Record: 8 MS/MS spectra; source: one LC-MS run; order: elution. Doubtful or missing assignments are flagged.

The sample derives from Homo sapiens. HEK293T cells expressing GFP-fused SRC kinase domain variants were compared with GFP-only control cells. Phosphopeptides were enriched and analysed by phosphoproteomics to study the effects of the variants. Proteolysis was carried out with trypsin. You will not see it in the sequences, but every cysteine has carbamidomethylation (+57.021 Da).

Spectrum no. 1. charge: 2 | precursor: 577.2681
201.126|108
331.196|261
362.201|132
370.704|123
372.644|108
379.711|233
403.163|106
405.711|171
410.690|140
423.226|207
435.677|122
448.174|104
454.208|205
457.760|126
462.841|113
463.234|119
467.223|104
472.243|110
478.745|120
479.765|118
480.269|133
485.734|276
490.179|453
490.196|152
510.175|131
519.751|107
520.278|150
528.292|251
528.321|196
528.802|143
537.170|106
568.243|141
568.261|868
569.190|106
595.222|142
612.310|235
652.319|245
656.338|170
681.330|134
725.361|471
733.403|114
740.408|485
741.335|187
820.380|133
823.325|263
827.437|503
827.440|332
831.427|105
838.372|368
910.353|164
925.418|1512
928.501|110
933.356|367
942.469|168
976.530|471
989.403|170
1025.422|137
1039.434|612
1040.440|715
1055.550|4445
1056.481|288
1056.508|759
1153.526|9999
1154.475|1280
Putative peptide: LDSPSRS(ph)PSK (prob. 95%)
Modifications: phosphorylation on S7; Monoisotopic mass: 1152.5176 Da; Source protein: Phospholipid transfer protein C2CD2L (C2CD2L, O14523); Precursor neutral mass: 1152.522 Da; Order not fixed by the main ion series: S5-R6, P8-K10
Ions assigned:
201.13	a2
331.20	y3
370.70	y7-H3PO4^2+
403.16	b7-H2O^2+
410.69	y7-H2O^2+
454.21	y8-H2O^2+
568.26	parent-H2O^2+
656.34	b6
725.36	b7-H3PO4
740.41	y7-H3PO4
741.34	y6
820.38	y7-H2O
823.33	b7
827.44	y8-H3PO4
838.37	y7
925.42	y8
942.47	y9-H3PO4
989.40	b9-H2O
1040.44	y9
1153.53	parent

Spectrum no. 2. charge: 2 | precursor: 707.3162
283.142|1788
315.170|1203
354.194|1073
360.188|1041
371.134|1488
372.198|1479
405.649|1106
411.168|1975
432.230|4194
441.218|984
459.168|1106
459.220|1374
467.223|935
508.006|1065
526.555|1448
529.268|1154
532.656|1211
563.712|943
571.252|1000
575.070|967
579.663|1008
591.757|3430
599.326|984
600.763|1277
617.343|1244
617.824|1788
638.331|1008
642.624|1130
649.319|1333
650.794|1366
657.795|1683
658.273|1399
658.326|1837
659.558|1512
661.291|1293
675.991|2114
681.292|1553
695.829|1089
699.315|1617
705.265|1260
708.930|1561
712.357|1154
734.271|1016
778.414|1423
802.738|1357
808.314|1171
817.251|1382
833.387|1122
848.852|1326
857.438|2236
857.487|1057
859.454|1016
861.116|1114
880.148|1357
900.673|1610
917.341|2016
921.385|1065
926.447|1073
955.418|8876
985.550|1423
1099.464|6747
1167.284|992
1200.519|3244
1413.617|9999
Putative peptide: GGVTGSPEASISGS(ph)K (prob. 75%); or GGVTGSPEASIS(ph)GSK (prob. 20%)
Source protein: Neuroblast differentiation-associated protein AHNAK (AHNAK, Q09666); Precursor neutral mass: 1412.618 Da
Ions assigned under the best match:
315.17	b4
360.19	y4-H3PO4
371.13	y3
441.22	b6-H2O
459.22	b6
571.25	y5
591.76	y12-H2O^2+
600.76	y12^2+
658.27	y6
658.33	parent-H3PO4^2+
857.44	y9-H3PO4
955.42	y9
1099.46	y11
1200.52	y12

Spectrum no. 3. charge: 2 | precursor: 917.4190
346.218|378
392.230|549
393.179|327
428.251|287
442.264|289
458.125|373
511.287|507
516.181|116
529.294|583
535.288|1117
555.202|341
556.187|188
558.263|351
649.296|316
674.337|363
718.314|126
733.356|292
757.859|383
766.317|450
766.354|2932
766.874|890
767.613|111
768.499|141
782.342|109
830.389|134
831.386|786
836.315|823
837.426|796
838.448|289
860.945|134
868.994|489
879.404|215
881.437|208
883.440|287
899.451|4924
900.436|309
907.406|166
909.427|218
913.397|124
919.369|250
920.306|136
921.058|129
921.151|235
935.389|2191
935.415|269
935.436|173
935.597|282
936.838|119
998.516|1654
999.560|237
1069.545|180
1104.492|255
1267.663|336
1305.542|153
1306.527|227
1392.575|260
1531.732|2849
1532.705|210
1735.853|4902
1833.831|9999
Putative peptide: SSQPS(ph)PTAVPASDSPPTK (prob. 90%)
Modifications: phosphorylation on S5; Monoisotopic mass: 1832.8193 Da; Source protein: MAP7 domain-containing protein 1 (MAP7D1, Q3KQU3); Precursor neutral mass: 1832.823 Da; Order not fixed by the main ion series: P4-S5, P6-T7, P10-D13, P15-K18
Ions assigned:
442.26	y4
511.29	y5-H2O
529.29	y5
535.29	y11^2+
766.35	y15^2+
830.39	y16^2+
836.32	b8
837.43	b9-H3PO4
881.44	y9-H2O
899.45	y9
935.39	b9
998.52	y10
1069.55	y11
1267.66	y13
1305.54	b13
1392.58	b14
1531.73	y15
1833.83	parent

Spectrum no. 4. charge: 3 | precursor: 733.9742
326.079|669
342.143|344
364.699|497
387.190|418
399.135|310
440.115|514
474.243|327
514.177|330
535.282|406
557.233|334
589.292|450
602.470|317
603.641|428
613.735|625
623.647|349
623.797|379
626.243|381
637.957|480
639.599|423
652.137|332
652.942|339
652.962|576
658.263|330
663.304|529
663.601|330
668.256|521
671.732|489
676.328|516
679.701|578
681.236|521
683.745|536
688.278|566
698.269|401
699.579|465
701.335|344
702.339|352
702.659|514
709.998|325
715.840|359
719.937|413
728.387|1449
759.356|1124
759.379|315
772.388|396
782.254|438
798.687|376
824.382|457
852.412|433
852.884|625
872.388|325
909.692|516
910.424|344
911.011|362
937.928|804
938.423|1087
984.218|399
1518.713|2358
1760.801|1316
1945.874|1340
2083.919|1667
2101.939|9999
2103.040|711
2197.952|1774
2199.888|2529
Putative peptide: S(ph)SAGGGGEPGEGAYSQPGYHVR (prob. 70%); or SS(ph)AGGGGEPGEGAYSQPGYHVR (prob. 15%)
Source protein: Ankyrin repeat domain-containing protein 26 (ANKRD26, Q9UPS8); Precursor neutral mass: 2198.901 Da
Ions assigned under the best match:
326.08	b3
342.14	b5-H3PO4
364.70	y6^2+
440.12	b5
589.29	y10^2+
728.39	y6
759.36	y14^2+
872.39	y17-NH3^2+
937.93	y19^2+
938.42	y19^2+ isotope
1760.80	y17
1945.87	y20

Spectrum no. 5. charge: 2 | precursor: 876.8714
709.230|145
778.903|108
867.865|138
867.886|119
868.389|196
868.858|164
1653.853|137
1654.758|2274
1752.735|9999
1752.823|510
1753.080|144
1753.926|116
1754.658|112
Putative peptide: S(ph)RTASLTSAAS(ph)VDGNR (prob. 10%); or S(ph)RTASLTS(ph)AASVDGNR (prob. 5%); or SRTAS(ph)LTSAAS(ph)VDGNR (prob. 5%); or SRTAS(ph)LTS(ph)AASVDGNR (prob. 5%)
Precursor neutral mass: 1751.728 Da
Ions assigned under the best match:
867.87	parent-H2O^2+
1752.74	parent

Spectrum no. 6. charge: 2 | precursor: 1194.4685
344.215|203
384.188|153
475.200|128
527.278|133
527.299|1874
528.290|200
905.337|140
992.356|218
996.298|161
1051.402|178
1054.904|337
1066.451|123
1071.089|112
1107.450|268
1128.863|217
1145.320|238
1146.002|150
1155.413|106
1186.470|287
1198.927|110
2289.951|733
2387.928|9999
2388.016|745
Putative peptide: SNCLGTDEDSQDS(ph)SDGIPSAPR (prob. 30%); or SNCLGTDEDSQDSS(ph)DGIPSAPR (prob. 30%)
Precursor neutral mass: 2386.922 Da
Ions assigned under the best match:
475.20	b4
527.30	y5
992.36	b9
1066.45	y10
2387.93	parent

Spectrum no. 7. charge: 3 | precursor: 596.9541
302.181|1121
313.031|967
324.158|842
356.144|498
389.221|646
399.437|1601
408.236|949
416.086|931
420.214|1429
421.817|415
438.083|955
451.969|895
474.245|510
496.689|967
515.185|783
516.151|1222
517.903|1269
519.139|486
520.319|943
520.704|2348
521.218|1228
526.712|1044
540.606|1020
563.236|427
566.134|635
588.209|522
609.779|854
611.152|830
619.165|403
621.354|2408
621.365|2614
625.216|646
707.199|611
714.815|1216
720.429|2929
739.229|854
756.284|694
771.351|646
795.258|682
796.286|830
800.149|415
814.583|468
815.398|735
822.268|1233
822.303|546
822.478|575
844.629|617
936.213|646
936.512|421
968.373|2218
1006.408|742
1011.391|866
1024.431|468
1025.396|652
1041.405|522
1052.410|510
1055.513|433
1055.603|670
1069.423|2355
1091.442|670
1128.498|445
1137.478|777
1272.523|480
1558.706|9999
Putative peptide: TKPPEGY(ph)DTVTLYPK (prob. 85%)
Modifications: phosphorylation on Y7; Monoisotopic mass: 1787.8383 Da; Source protein: PDZ and LIM domain protein 3 (PDLIM3, Q53GG5); Precursor neutral mass: 1787.840 Da; Order not fixed by the main ion series: T1-Y7, L12-K15
Ions assigned:
302.18	y5-H2O^2+
324.16	int(PPE)
389.22	y3-H2O
416.09	int(GY(ph)D)
520.32	y4
526.71	b9-NH3^2+
609.78	y10-H2O^2+
621.37	y5
720.43	y6
771.35	y13-H2O^2+
936.51	y8
968.37	b8
1052.41	b9-NH3
1069.42	b9

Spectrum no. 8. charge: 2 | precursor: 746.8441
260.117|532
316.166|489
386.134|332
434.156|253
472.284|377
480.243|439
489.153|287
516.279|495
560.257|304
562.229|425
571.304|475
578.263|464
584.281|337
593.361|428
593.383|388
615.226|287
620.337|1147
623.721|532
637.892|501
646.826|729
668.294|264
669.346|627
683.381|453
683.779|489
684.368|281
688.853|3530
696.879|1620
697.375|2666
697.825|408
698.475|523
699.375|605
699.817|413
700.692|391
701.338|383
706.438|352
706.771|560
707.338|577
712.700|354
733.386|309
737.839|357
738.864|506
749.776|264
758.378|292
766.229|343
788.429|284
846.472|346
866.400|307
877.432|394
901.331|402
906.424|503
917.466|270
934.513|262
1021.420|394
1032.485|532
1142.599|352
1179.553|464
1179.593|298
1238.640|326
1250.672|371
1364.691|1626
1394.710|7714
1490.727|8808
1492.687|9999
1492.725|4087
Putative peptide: S(ph)SPHASLGGFPVEK (prob. 85%); or SS(ph)PHASLGGFPVEK (prob. 5%)
Modifications: phosphorylation on S1; Monoisotopic mass: 1491.6759 Da; Source protein: Homeobox protein Hox-D13 (HOXD13, P35453); Precursor neutral mass: 1491.674 Da; Order not fixed by the main ion series: S1-S2, A5-S6, G8-F10, P11-K14
Ions assigned under the best match:
472.28	y4
489.15	b4
571.30	y11^2+
733.39	y7
737.84	parent-H2O^2+
846.47	y8
1021.42	b10
1238.64	y12
1492.69	parent